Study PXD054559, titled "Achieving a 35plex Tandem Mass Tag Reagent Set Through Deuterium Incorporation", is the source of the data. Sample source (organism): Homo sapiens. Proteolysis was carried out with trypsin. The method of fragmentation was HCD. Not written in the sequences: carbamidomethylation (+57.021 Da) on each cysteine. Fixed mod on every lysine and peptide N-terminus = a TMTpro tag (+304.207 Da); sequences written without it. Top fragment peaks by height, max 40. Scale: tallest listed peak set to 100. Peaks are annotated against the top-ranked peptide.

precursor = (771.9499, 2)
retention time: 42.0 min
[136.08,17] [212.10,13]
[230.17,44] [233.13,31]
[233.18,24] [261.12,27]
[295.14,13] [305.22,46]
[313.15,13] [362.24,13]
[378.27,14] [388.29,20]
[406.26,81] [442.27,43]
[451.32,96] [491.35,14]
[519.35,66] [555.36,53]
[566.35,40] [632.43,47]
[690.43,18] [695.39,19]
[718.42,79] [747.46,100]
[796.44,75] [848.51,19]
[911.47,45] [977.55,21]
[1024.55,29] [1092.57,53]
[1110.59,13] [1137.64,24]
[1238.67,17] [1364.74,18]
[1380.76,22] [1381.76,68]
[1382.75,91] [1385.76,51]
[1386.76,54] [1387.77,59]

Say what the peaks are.
305.22 is intact tag | 378.27 is a_1 | 406.26 is b_1 | 451.32 is y_1 | 491.35 is a_2 | 519.35 is b_2 | 566.35 is y_2 | 632.43 is b_3 | 695.39 is y_3 | 747.46 is b_4 | 796.44 is y_4 | 848.51 is b_5 | 911.47 is y_5 | 977.55 is b_6 | 1024.55 is y_6 | 1092.57 is b_7 | 1137.64 is y_7

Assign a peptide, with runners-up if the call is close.
TLLDTEDK (99%)

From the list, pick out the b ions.
b1, b2, b3, b4, b5, b6 and b7.

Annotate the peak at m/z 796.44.
For m/z 796.44, the assignment is y_4: the last 4 residues (TEDK), charge 1+.